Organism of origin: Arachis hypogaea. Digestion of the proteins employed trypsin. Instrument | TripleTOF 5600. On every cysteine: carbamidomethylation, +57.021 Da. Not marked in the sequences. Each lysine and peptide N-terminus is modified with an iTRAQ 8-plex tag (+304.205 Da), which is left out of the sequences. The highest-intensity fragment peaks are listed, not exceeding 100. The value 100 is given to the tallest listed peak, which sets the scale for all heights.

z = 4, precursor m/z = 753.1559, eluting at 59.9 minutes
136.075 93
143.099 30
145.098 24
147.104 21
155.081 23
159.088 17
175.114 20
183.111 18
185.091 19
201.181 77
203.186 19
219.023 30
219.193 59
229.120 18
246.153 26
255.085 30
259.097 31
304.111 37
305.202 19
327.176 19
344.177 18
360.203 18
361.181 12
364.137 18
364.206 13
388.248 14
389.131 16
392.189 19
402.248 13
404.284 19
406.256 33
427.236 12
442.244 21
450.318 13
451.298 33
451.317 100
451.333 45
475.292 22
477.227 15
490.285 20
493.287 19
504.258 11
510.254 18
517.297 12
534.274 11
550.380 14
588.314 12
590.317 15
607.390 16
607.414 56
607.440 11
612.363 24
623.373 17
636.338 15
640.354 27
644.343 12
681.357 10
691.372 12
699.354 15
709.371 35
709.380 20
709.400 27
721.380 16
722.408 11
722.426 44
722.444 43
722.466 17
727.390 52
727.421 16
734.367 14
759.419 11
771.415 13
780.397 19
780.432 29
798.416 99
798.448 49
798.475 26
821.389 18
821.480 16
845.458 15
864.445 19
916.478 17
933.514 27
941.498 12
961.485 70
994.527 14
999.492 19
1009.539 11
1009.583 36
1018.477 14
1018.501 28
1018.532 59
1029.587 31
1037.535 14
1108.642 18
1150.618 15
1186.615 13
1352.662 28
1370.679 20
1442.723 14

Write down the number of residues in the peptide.
It contains 24 residues.

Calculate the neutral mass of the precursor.
The value is 3008.594 Da, the product of (m/z − 1.00728) and 4.

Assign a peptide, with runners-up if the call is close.
TSFSAYGPATTAVTEIVGMVDGVK (prob. 99%)

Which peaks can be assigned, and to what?
  136.075 imm. Y
  344.177 int. TEI
  402.248 y5-H2O^2+
  406.256 b1
  451.317 y1
  493.287 b2
  550.380 y2
  607.414 y3
  612.363 a3
  640.354 b3
  709.380 b4-H2O
  722.426 y4
  727.390 b4
  780.432 b5-H2O
  798.416 b5
  821.480 y5
  961.485 b6
  1009.583 y7
  1018.501 b7
  1108.642 y8
  1186.615 b9
  1370.679 b11-H2O